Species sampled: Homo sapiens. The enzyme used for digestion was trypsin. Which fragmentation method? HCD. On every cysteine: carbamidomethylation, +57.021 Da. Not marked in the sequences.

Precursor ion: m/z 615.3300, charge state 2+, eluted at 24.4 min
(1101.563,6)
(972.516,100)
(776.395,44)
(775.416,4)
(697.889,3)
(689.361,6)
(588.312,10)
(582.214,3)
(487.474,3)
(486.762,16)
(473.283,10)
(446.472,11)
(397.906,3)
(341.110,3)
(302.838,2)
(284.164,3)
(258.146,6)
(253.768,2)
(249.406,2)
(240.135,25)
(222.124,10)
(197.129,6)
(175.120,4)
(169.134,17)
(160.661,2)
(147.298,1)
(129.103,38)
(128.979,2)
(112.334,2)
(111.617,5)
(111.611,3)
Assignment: KEPVSTN[Deamidated]AVQR
Estimated confidence: fairly high
Alternatives: KEPVSTNAVQ[Deamidated]R [very low]
The peaks do not settle the modification site.
Mods: deamidation on N7
Elemental formula: C51H88N16O19
Backbone bonds with an ion: 7 of 10
Protein match: Pseudouridylate synthase RPUSD4, mitochondrial (RPUSD4, Q96CM3)
Location: 61-71
Peak labels (top candidate): 175.120 y1; 473.283 y4; 588.312 y5; 689.361 y6; 776.395 y7; 972.516 y9; 486.762 y9(2+); 1101.563 y10; 258.146 b2; 240.135 b2-H2O; 169.134 internal PV-CO; 197.129 internal PV; 284.164 internal PVS